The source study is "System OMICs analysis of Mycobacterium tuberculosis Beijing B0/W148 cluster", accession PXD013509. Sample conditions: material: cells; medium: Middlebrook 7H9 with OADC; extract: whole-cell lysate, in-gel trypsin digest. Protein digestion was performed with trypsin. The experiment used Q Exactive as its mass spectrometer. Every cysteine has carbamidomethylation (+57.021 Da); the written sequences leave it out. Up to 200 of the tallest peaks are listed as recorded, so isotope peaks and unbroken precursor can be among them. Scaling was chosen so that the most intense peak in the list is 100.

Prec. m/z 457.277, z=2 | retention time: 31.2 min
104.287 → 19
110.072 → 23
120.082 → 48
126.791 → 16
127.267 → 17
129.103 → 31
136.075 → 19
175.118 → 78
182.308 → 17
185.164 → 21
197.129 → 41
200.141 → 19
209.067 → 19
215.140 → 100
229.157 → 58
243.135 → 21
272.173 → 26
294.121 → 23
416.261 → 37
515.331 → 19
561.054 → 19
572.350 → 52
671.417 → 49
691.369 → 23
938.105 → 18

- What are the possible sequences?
  - ELVGVGLAR, high, 99%

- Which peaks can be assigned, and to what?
  175.118 is y1 +R | 416.261 is y4 +GLA | 515.331 is y5 +V | 572.350 is y6 +G | 671.417 is y7 +V | 243.135 is b2 +EL | 215.140 is a2